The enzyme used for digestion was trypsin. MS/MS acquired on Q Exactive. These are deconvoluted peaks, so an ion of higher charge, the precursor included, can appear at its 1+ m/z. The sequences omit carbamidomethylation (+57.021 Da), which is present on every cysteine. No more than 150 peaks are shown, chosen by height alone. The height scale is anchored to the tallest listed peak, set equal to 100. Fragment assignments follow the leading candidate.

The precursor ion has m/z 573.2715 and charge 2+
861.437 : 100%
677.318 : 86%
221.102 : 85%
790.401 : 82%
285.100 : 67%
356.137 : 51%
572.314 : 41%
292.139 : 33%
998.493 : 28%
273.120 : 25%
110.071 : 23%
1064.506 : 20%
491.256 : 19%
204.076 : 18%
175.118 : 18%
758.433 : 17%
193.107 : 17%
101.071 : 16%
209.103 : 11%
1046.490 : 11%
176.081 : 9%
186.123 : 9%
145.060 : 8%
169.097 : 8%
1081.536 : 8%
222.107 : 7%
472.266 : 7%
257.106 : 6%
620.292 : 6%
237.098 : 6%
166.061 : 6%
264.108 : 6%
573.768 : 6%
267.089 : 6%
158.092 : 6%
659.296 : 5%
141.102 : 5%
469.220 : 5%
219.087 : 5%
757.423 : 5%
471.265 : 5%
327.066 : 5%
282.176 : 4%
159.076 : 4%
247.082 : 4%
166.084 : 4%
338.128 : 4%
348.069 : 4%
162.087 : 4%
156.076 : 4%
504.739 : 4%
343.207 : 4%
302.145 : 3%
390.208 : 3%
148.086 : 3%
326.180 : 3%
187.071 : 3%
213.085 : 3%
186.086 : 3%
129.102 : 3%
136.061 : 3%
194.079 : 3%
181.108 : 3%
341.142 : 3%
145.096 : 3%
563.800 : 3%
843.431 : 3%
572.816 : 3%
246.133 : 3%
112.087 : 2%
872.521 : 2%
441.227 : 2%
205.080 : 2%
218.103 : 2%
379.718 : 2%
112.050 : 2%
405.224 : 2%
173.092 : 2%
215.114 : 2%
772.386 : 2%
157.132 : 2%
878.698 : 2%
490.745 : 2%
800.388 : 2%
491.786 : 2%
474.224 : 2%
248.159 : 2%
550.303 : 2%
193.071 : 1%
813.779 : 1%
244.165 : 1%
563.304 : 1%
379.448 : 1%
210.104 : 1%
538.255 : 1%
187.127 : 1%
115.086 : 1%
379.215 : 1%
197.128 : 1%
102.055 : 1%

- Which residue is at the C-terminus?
  Arginine, symbol R.

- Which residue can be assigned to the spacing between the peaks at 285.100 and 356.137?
  It works out to 71.037, which fits alanine (A) (residue mass 71.037).

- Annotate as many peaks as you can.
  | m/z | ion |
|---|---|
| 175.12 | y1 +R |
| 390.21 | y4 +ASG |
| 491.26 | y5 +T |
| 246.13 | y5^2 |
| 620.29 | y6 +E |
| 677.32 | y7 +G |
| 790.40 | y8 +I |
| 861.44 | y9 +A |
| 998.49 | y10 +H |
| 285.10 | b2 +M(+15.99)H |
| 356.14 | b3 +A |
| 469.22 | b4 +I |
| 158.09 | y1-NH3 |
| 215.11 | y2-NH3 |
| 302.15 | y3-NH3 |
| 474.22 | y5-NH3 |
| 772.39 | y8-H2O |
| 843.43 | y9-H2O |
| 490.75 | y10-H2O^2 |
| 221.10 | b2-CH4SO |
| 267.09 | b2-H2O |
| 292.14 | b3-CH4SO |
| 338.13 | b3-H2O |
| 405.22 | b4-CH4SO |
| 257.11 | a2 |
| 441.23 | a4 |
| 145.06 | int(SG) |
| 145.10 | int(TA-CO) |
| 159.08 | int(AS) |
| 173.09 | int(TA) |
| 181.11 | int(HA-CO) |
| 187.07 | int(GE) |
| 209.10 | int(HA) |
| 102.06 | Imm-E |
| 110.07 | Imm-H |
| 112.09 | Imm-R-NH3 |
| 210.10 | int(HA) M+1 |
| 222.11 | b2-CH4SO M+1 |

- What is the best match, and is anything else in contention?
  M(+15.99)HAIGETASGR
Posterior probability: 99%

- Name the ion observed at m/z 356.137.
  Ion b3 is the peak at m/z 356.137: the first 3 residues (MHA), charge 1+.

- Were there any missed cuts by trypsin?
  No site was missed.

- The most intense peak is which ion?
  The ion y9 accounts for m/z 861.437: the last 9 residues (AIGETASGR), charge 1+.